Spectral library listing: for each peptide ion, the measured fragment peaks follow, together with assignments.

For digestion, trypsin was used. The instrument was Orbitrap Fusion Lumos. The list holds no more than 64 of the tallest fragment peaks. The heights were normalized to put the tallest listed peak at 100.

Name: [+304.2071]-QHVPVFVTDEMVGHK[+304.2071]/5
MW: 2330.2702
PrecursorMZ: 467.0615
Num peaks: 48
110.071 31 imm. H
120.081 36 imm. F
169.133 28 internal-VP-CO
197.128 31 internal-VP
213.099 5
217.082 17 internal-TD
226.819 77
226.834 8
245.077 19 internal-DE
271.672 22
285.670 66 b(2)++
294.694 31 y(2)++
323.204 32 y(3)++
335.204 83 b(3)++
344.196 21 internal-PVF
346.124 22 internal-TDE
372.736 13 y(4)++
383.730 40 b(4)++
388.288 13
396.174 21
419.267 15
433.267 100
438.259 18 y(5)++
451.320 72 y(1)
492.800 16
493.774 12 y(6)-H2O++
502.779 18 y(6)++
506.799 24 b(6)++
542.335 14 a(2)
560.294 18 y(7)++
570.332 68 b(2)
588.380 18 y(2)
598.389 7
601.809 5 y(8)-H2O++
610.816 12 y(8)++
611.316 16 y(8)++ iso1
641.405 14 a(3)
645.401 49 y(3)
660.855 4
669.400 84 b(3)
724.885 6 y(10)-H2O++
744.467 13 y(4)
745.345 4
849.442 3
1065.507 4
1155.839 3
2128.929 3
2341.093 4
Conf.: 0.99

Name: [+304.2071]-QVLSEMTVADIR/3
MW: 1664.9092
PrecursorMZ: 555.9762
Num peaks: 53
173.128 4 internal-LS-CO
175.119 10 y(1)
189.087 4 internal-SE-CO
199.071 4 internal-SE-H2O
201.123 7 internal-LS
215.085 3 internal-MT-H2O
217.082 8 internal-SE
226.822 75
233.095 6 internal-MT
243.081 4
271.175 4 y(2)-NH3
288.203 100 y(2)
288.223 6
305.215 7 cleaved tag
323.220 3
326.115 3
357.729 5
366.733 3
367.236 3
403.231 7 y(3)
405.279 8 a(1)
408.251 3
422.249 7
431.159 4
433.273 82 b(1)
451.321 3
474.266 22 y(4)
477.020 4
504.347 11 a(2)
532.342 93 b(2)
573.334 18 y(5)
645.425 28 b(3)
674.382 33 y(6)
680.397 4
714.446 16 b(4)-H2O
732.454 20 b(4)
745.307 4
805.422 20 y(7)
833.500 4 a(5)
843.487 8 b(5)-H2O
861.500 27 b(5)
902.754 3
916.450 3 y(8)-H2O
917.462 4
934.466 5 y(8)
1003.483 3 y(9)-H2O
1004.488 3 y(9)-H2O iso1
1021.497 15 y(9)
1075.577 4 b(7)-H2O
1155.926 4
1199.436 3
1340.540 3
1548.867 3
Conf.: 0.99

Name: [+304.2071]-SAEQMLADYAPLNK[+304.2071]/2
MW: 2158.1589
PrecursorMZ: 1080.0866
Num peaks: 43
226.822 100
226.835 5
230.170 5
243.386 6
254.112 4
296.198 3
305.214 9 cleaved tag
306.076 4
339.090 5
388.289 7
392.246 10 b(1)
418.299 7
451.320 23 y(1)
463.282 6 b(2)
531.386 5
547.343 7
565.361 10 y(2)
592.324 15 b(3)
720.384 16 b(4)
745.353 6
775.500 63 y(4)
776.493 11
788.477 5
839.465 5
846.536 19 y(5)
851.427 27 b(5)
882.977 5
936.366 5
964.510 15 b(6)
1009.597 13 y(6)
1035.545 8 b(7)
1061.583 6
1074.580 7
1124.628 10 y(7)
1150.572 31 b(8)
1155.980 6
1195.672 9 y(8)
1308.745 7 y(9)
1313.635 15 b(9)
1384.676 15 b(10)
1575.765 5
2004.052 11
2177.067 6
Conf.: 0.99

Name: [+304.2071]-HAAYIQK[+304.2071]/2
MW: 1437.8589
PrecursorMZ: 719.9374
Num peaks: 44
209.104 8
226.822 66
230.170 22
231.205 5
232.177 9
233.186 8
305.215 26 cleaved tag
388.288 10
414.278 34 a(1)
442.274 76 b(1)
451.319 36 y(1)
485.315 10 a(2)
486.111 6
497.889 6
513.311 60 b(2)
534.918 6
556.353 9 a(3)
562.353 21 y(2)-NH3
579.378 62 y(2)
584.348 61 b(3)
612.807 6
692.465 46 y(3)
693.316 7
705.373 8
710.925 7 parent-H2O++
745.367 10
747.411 76 b(4)
769.445 6
832.503 15 a(5)
855.526 42 y(4)
860.498 51 b(5)
926.562 32 y(5)
988.558 25 b(6)
997.602 49 y(6)
1134.658 18
1155.932 6
1187.222 8
1260.696 14
1262.689 9
1266.737 11
1277.730 74
1279.728 100
1281.734 45
1283.748 84
Conf.: 0.99